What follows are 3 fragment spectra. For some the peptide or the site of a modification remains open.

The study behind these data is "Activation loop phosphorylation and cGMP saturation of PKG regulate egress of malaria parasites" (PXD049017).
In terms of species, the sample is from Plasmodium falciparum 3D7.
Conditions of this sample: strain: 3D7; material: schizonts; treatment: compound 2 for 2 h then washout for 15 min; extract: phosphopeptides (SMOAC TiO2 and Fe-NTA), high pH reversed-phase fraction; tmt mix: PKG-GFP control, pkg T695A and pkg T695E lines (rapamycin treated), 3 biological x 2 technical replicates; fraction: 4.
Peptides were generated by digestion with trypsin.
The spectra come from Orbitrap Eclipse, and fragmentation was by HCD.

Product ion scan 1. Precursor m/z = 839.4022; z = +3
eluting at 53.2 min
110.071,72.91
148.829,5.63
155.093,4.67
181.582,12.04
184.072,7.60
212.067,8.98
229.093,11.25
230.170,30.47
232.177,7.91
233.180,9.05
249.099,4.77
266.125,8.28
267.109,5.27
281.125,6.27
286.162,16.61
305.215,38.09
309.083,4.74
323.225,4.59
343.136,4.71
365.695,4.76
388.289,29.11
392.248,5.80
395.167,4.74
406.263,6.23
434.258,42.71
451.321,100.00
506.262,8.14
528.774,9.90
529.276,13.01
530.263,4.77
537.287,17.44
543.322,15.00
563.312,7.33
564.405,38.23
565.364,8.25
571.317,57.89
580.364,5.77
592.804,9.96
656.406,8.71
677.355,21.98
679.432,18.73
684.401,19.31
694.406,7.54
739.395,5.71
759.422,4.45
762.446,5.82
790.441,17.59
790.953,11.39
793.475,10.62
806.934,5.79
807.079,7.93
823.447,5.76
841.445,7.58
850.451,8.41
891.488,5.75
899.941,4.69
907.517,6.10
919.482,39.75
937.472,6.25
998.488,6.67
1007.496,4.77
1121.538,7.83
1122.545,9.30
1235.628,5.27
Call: (tmtpro)-SGNNLEHQLNS(ph)DENEK(tmtpro) [high]
Modified residues: a TMTpro tag on the N-terminus, phosphorylation on S11 and a TMTpro tag on K16; Theoretical neutral mass: 2515.1837 Da; Share of listed intensity explained: 43%; Organism: Plasmodium falciparum
Peaks accounted for: {"451.321": "y1", "110.071": "imm. H", "919.482": "b6", "305.215": "tag ion", "677.355": "b4", "790.441": "b5", "529.276": "b7^2+ 13C", "592.804": "b8^2+", "528.774": "b7^2+", "1122.545": "y7-H3PO4 13C", "1121.538": "y7-H3PO4", "694.406": "y3", "563.312": "b3", "762.446": "a5", "392.248": "b1", "580.364": "y2", "823.447": "y4", "891.488": "a6", "1007.496": "y6-H3PO4", "395.167": "int(EHQ)"}

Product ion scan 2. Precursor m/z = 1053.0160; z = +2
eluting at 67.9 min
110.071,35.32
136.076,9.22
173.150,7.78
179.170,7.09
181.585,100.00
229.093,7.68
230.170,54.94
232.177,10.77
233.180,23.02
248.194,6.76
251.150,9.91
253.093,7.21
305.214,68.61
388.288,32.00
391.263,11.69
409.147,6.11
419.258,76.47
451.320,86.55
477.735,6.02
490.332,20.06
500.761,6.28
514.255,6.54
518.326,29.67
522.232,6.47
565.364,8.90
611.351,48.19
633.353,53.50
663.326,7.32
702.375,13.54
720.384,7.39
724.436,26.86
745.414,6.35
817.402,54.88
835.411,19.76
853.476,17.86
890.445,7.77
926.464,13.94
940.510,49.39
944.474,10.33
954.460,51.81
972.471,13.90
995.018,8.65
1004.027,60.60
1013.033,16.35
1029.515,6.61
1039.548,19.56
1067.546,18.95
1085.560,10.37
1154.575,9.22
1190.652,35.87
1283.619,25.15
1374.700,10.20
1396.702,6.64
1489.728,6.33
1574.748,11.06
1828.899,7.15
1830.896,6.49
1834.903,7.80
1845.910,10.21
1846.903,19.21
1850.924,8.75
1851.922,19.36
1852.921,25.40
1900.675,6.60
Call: (tmtpro)-NVDS(ph)DHLSELC(cam)K(tmtpro) [low]; else (tmtpro)-NVDSDHLS(ph)ELC(cam)K(tmtpro) [low]
Organism: Plasmodium falciparum
Peaks accounted for (first sequence): {"451.320": "y1", "419.258": "b1", "305.214": "tag ion", "1004.027": "parent-H3PO4^2+", "817.402": "b5-H3PO4", "633.353": "b3", "954.460": "b6-H3PO4", "940.510": "y5", "611.351": "y2", "1190.652": "y7", "110.071": "imm. H", "518.326": "b2", "724.436": "y3", "1283.619": "b9-H3PO4", "490.332": "a2", "1067.546": "b7-H3PO4", "853.476": "y4", "702.375": "b4-H3PO4", "391.263": "a1", "1374.700": "y9-H3PO4", "251.150": "int(HL)", "1154.575": "b8-H3PO4", "253.093": "int(DH)", "1396.702": "b10-H3PO4", "1489.728": "y10-H3PO4", "477.735": "b6-H3PO4^2+"}

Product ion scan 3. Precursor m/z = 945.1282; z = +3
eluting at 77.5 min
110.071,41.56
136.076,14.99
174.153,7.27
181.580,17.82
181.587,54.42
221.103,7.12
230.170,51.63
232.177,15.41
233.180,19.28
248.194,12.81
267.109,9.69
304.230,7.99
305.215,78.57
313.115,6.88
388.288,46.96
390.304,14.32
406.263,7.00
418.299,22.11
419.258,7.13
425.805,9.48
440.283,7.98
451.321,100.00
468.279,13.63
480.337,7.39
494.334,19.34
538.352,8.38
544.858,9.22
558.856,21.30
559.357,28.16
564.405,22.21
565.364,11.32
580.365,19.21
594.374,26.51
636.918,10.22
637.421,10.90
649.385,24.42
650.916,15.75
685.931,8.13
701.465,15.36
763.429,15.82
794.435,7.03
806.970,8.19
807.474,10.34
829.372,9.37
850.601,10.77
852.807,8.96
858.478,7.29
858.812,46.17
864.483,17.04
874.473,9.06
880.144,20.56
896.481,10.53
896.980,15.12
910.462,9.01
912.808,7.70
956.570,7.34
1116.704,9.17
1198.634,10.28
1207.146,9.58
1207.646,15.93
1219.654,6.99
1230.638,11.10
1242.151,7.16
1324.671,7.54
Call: (tmtpro)-IK(tmtpro)HEAIS(ph)ENDM(ox)NS(ph)EK(tmtpro) [high]
Modified residues: a TMTpro tag on the N-terminus, a TMTpro tag on K2, phosphorylation on S7, oxidation on M11, phosphorylation on S13 and a TMTpro tag on K15; Theoretical neutral mass: 2832.3588 Da; Share of listed intensity explained: 44%; Organism: Plasmodium falciparum
Peaks accounted for: {"451.321": "y1", "305.215": "tag ion", "110.071": "imm. H", "559.357": "b4^2+ 13C", "594.374": "b5^2+", "649.385": "y3-H3PO4", "418.299": "b1", "558.856": "b4^2+", "494.334": "b3^2+", "580.365": "y2", "864.483": "b10-H3PO4^2+", "763.429": "y4-H3PO4", "650.916": "b6^2+", "390.304": "a1", "850.601": "b2", "807.474": "b9-H3PO4^2+ 13C", "425.805": "b2^2+", "1116.704": "b4", "910.462": "y5-H3PO4", "806.970": "b9-H3PO4^2+"}